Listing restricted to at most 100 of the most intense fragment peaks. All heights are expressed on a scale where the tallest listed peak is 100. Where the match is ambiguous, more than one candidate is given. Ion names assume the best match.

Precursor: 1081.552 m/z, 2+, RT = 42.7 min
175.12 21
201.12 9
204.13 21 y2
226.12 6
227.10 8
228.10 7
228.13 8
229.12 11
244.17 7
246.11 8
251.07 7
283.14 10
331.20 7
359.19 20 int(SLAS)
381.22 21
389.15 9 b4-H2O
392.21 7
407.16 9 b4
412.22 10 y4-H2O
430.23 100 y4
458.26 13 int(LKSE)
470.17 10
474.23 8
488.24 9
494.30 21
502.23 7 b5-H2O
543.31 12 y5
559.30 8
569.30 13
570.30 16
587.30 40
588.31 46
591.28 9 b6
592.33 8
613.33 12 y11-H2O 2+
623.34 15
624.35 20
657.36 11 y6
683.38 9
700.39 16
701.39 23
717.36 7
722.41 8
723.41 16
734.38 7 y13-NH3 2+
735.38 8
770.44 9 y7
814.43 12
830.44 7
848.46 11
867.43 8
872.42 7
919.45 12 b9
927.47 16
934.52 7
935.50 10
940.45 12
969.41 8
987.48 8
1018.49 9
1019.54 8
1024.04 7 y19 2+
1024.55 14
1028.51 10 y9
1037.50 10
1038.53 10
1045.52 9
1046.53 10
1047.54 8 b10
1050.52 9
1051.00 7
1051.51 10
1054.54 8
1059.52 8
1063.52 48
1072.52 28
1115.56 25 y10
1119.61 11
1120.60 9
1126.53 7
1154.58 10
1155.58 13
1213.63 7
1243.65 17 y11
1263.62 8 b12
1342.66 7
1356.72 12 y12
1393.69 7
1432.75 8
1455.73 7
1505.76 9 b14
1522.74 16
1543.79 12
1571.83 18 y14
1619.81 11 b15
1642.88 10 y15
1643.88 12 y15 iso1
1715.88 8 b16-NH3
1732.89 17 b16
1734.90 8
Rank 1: DGFSLASQLKSEELNLPEGK (99%)
PTMs: none
Formula: C94H152N24O34
Theoretical neutral mass: 2161.0903 Da
Share of listed intensity explained: 34%
Backbone bonds with an ion: 14 of 19
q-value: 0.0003
Protein: Unconventional myosin-XVIIIa (MYO18A, Q92614)
Position in protein: 358-377
Measured neutral mass: 2161.089 Da
Order taken from the database: G2-S4, S7-Q8, P17-E18, G19-K20

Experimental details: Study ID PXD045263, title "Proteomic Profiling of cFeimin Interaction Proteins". Species sampled: Homo sapiens. Cleaved with trypsin. The measurements used Orbitrap Fusion as the mass spectrometer and HCD for fragmentation.